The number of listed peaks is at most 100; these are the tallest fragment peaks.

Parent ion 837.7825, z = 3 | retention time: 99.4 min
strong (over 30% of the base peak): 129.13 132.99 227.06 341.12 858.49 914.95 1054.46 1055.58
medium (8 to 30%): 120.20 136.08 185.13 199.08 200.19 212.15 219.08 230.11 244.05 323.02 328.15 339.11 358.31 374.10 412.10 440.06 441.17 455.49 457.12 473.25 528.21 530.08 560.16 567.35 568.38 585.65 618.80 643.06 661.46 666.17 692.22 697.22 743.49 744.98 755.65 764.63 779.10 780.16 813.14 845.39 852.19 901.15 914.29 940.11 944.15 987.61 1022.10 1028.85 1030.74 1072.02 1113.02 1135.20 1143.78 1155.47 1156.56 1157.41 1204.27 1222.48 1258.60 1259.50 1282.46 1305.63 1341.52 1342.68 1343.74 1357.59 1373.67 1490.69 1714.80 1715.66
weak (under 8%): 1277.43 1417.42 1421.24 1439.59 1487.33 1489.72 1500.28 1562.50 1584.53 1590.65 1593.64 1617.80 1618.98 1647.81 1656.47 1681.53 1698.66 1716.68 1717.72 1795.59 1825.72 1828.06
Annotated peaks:
* 120.20 = Imm-F
* 129.13 = y1-H2O
* 212.15 = b2-H2O
* 230.11 = b2
* 341.12 = b3-NH3
* 358.31 = b3
* 457.12 = b4
* 567.35 = b5-H2O
* 643.06 = y10²⁺
* 697.22 = y5
* 744.98 = y12²⁺
* 914.95 = y15²⁺
* 1054.46 = y8
* 1155.47 = y9
* 1341.52 = y11
* 1439.59 = b13-H2O
* 1617.80 = y13
* 1618.98 = y13+i
* 1714.80 = y14
* 1828.06 = y15
Peptide: QTQVQVLPEFGETPLFKQFFK
Estimated probability: 99%
Formula: C120H179N27O32
Monoisotopic mass: 2510.3209 Da
Precursor error: +1.9 ppm
Matched intensity: 23%
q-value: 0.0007
Neutral mass: 2510.326 Da
Order taken from the database: Q1-T2, Q5-V6, P14-F16, K17-K21

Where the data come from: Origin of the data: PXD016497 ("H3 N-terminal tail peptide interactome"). The sample comes from Xenopus laevis. The sample: material: egg extract; extract: biotinylated H3.3 N-terminal tail peptide pull-down, streptavidin beads. The protease used was trypsin. Spectra from Orbitrap Fusion, fragmentation method HCD. Fragments were measured at unit resolution, so match them within 0.5 m/z.